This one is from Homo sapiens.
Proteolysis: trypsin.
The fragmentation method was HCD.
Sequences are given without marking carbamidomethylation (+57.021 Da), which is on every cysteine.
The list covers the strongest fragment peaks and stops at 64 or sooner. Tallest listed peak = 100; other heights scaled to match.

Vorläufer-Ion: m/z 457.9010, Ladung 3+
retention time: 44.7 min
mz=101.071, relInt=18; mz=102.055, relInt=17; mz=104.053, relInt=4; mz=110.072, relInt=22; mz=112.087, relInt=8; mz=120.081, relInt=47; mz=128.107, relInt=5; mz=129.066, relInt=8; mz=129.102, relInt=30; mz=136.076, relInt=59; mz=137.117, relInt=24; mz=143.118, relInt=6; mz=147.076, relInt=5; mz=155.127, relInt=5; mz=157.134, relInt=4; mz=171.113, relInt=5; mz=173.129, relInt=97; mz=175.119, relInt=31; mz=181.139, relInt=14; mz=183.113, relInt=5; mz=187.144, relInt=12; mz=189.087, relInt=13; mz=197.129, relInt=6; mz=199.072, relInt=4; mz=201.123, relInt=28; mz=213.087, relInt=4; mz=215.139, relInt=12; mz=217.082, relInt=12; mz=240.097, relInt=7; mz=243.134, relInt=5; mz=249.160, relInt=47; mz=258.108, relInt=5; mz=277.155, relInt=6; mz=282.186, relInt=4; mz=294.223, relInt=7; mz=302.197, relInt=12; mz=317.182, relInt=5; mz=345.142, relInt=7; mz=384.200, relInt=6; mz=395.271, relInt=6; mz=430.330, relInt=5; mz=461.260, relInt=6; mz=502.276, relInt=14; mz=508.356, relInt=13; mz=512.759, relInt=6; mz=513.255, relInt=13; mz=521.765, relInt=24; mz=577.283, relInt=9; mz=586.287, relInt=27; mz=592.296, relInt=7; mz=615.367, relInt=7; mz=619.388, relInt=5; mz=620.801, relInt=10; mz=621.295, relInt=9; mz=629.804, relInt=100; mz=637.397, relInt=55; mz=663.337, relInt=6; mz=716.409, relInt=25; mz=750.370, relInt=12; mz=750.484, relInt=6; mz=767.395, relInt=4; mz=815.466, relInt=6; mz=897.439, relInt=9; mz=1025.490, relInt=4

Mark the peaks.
[(175.119, "y1 +R"), (767.395, "y6"), (384.200, "y6^2"), (521.765, "y8^2 +QF"), (586.287, "y9^2 +E"), (629.804, "y10^2 +S"), (201.123, "b2 +IS"), (461.260, "y3-NH3"), (663.337, "y5-NH3"), (750.370, "y6-NH3"), (897.439, "y7-NH3"), (1025.490, "y8-NH3"), (512.759, "y8-H2O^2"), (513.255, "y8-NH3^2"), (577.283, "y9-H2O^2"), (620.801, "y10-H2O^2"), (621.295, "y10-NH3^2"), (183.113, "b2-H2O"), (173.129, "a2"), (189.087, "int. SE-CO"), (199.072, "int. SE-H2O"), (217.082, "int. SE"), (240.097, "int. EQ-H2O"), (258.108, "int. EQ"), (345.142, "int. SEQ"), (101.071, "imm Q"), (102.055, "imm E"), (104.053, "imm M"), (112.087, "imm R-NH3"), (120.081, "imm F")]

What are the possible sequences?
ISEQFSAMFRR (prob. 99%)

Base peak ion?
The peak at m/z 629.804 is y10^2: the last 10 residues (SEQFSAMFRR), charge 2+.

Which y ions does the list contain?
y1, y6, y8, y9 and y10.